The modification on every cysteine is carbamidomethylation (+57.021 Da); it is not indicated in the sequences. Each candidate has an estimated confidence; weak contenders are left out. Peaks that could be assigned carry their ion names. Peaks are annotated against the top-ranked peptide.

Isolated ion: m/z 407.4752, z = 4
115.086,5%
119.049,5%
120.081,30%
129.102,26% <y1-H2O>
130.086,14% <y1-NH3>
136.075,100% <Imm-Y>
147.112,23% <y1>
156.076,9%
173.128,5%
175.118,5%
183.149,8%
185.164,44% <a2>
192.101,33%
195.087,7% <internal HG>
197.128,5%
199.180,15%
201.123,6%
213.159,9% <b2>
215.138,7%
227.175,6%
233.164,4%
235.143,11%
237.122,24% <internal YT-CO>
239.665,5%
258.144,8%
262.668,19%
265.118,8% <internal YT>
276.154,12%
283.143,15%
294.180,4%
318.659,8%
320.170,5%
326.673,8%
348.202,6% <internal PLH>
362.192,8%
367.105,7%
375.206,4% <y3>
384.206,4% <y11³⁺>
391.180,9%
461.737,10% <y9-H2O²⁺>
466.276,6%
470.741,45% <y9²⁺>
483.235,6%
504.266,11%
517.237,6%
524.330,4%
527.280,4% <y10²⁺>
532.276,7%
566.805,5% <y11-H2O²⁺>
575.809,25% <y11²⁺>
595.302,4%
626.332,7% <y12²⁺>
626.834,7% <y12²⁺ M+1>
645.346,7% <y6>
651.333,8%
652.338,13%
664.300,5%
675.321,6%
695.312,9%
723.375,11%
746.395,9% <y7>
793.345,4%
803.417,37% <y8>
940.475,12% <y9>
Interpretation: IVYTPLHGTGGRPMK - 99%
Modified residues: none
Elemental formula: C73H119N21O19S
Theoretical neutral mass: 1625.8712 Da
Intensity explained: 55%
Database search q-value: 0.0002
Measured neutral mass: 1625.872 Da
Stretches of unproven order: I1-V2, G10-R12, P13-M14

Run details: The digest was prepared with trypsin. For these measurements the instrument was Q Exactive Plus and fragmentation was done by HCD.